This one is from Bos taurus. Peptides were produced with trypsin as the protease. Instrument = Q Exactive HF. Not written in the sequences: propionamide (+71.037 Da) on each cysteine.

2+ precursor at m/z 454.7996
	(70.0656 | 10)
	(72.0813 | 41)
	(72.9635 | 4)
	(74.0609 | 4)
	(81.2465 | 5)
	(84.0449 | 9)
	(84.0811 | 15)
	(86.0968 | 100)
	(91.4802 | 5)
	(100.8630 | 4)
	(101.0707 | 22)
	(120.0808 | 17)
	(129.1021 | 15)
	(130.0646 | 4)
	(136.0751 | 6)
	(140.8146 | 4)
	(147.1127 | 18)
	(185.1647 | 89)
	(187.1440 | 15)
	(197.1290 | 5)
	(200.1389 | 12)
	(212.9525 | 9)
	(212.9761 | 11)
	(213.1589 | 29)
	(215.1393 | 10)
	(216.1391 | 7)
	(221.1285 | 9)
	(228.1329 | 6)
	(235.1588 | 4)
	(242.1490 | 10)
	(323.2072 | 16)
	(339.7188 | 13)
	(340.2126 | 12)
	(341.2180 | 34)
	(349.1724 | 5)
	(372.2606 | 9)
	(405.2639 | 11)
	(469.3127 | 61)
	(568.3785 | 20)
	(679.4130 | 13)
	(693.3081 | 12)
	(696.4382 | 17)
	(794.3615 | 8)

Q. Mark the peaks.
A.
y(1) 147.1127
y(3) 372.2606
y(4) 469.3127
y(4)^2 235.1588
y(5) 568.3785
y(6) 696.4382
y(7)^2 405.2639
b(2) 213.1589
b(3) 341.2180
y(1)-18 129.1021
y(6)-17 679.4130
y(6)-17^2 340.2126
b(3)-18 323.2072
a(2) 185.1647
VP internal 197.1290
QV-28 internal 200.1389
QV internal 228.1329
IQ internal 242.1490
P immonium 70.0656
V immonium 72.0813
Q-17 immonium 84.0449
K-17 immonium 84.0811
L/I immonium 86.0968
Q immonium 101.0707

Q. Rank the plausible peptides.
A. VIQVPPKK
Assignment confidence: near certain
Runners-up: -

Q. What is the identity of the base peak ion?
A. The peak at m/z 86.0968 belongs to L/I immonium, i.e. the immonium ion of leucine or isoleucine.

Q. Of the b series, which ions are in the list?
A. b2 and b3.

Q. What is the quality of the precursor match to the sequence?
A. A theoretical m/z of 454.8000 puts the error at -0.9 ppm.